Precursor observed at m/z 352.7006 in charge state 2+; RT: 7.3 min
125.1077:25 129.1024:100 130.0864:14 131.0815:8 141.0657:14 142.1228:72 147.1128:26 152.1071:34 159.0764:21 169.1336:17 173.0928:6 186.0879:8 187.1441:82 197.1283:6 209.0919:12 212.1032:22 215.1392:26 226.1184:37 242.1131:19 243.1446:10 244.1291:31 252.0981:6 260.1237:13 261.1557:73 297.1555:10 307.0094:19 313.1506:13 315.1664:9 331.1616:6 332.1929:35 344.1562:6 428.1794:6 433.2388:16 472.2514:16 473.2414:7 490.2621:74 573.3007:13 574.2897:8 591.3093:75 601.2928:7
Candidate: LTGTANK (confidence 0.99)
Elemental formula: C29H53N9O11; Calculated mass: 703.3865 Da; Cleavages seen: 6 of 6; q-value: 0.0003; Protein's organism: Homo sapiens; Observed mass: 703.387 Da
Peak identities:
y1-H2O 129.1024
y1-NH3 130.0864
int(TG-CO) 131.0815
int(TG-H2O) 141.0657
y1 147.1128
int(TG) 159.0764
int(TA) 173.0928
int(AN) 186.0879
a2 187.1441
b2-H2O 197.1283
b2 215.1392
int(TGT-H2O) 242.1131
y2-H2O 243.1446
y2-NH3 244.1291
int(TGT) 260.1237
y2 261.1557
y3-NH3 315.1664
int(TGTA) 331.1616
y3 332.1929
int(GTAN) 344.1562
y4 433.2388
y5-H2O 472.2514
y5 490.2621
y6-H2O 573.3007
y6 591.3093

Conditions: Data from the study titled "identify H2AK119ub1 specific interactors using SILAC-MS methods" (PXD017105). The biological material was derived from Homo sapiens. The sample: strain: HEK293T; material: nuclear extract pull-down; extract: mononucleosome pull-down, in-gel digest; bait: H2AK119ub1 mononucleosome and unmodified H2A mononucleosome mixed. Enzymatic digestion was performed using trypsin. Tandem mass spectra were obtained on Q Exactive by means of HCD fragmentation.